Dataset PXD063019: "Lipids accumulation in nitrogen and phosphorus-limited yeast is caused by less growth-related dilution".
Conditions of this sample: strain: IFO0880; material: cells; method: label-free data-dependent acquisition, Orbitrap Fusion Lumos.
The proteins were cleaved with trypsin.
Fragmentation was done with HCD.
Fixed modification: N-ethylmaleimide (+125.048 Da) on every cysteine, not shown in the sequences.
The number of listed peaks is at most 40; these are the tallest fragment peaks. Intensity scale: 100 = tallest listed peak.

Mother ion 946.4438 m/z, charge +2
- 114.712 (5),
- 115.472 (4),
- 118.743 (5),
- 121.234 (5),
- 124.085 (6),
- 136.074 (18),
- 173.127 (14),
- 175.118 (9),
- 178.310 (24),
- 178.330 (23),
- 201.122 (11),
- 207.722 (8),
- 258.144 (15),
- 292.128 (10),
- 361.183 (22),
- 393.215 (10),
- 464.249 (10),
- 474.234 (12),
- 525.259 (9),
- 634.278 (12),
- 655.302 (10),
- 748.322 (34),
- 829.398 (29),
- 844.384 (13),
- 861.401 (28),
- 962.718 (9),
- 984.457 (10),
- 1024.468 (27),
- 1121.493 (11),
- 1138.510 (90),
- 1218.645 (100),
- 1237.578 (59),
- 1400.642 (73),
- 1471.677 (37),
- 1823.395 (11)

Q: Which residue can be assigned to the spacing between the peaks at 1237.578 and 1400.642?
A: Taking the difference yields 163.064, in agreement with tyrosine (Y), residue mass 163.063.

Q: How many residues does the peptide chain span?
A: It contains 17 residues.

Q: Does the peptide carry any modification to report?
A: None.

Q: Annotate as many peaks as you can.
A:
175.118 y1 +R
361.183 y3 +GE
634.278 y6 +SAD
748.322 y7 +N
861.401 y8 +L
1024.468 y9 +Y
1138.510 y10 +N
1237.578 y11 +V
1400.642 y12 +Y
1471.677 y13 +A
201.122 b2 +SL
258.144 b3 +G
655.302 b6 +YAY
844.384 y8-NH3
1121.493 y10-NH3
474.234 b5-H2O
173.127 a2
292.128 int. GYA
136.074 immonium Y

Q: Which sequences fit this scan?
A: {"SLGYAYVNYLNSADGER": "high, 99%"}

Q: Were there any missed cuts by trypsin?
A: No.

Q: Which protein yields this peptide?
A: Polyadenylate-binding protein (Rt10032_c11g4645, A0A511KJR3, Rhodotorula toruloides), residues 113 to 129; the same sequence is also encoded elsewhere (other genes: 3).

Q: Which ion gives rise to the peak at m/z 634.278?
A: The annotation at m/z 634.278 is y6, which stands for the last 6 residues (SADGER), charge 1+.